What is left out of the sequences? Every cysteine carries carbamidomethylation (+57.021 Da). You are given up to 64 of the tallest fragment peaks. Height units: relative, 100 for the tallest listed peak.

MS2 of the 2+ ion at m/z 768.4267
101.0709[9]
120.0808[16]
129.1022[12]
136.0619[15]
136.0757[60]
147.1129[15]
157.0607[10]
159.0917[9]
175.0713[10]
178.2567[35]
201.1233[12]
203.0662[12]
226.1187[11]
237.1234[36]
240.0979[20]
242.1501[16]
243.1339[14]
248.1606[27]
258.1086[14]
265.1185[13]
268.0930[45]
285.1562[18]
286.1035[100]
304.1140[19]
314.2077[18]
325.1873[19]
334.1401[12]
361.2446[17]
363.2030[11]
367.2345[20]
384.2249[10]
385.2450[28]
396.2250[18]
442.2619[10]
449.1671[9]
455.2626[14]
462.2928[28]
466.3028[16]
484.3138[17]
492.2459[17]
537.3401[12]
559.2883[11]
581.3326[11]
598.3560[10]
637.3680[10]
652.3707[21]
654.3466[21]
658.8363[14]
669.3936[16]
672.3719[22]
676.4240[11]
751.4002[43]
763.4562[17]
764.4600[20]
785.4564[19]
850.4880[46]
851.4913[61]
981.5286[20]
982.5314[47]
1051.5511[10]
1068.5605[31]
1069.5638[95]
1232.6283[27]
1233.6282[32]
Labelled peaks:
654.3466 → y6
751.4002 → y7 +P
396.2250 → b4
559.2883 → b5 +Y
672.3719 → b6 +I
785.4564 → b7 +L
242.1501 → y2-H2O
243.1339 → y2-NH3
101.0709 → Q immonium
136.0757 → Y immonium
Sequence: APQVYILPPPAEQL
Conf.: 0.90
Alternatives: none in contention
Modifications: none
Monoisotopic mass: 1534.8395 Da
Share of listed intensity explained: 16%
Cleavages seen: 5 of 13
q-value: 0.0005
Observed mass: 1534.839 Da
Peptide ends: one end was not made by the enzyme
Stretches of unproven order: A1-V4, P9-L14

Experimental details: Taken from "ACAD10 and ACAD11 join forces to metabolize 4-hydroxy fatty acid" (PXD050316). Derived from Homo sapiens. Cleavage enzyme: trypsin. Fragmentation was carried out by HCD, with Orbitrap Fusion Lumos as the instrument.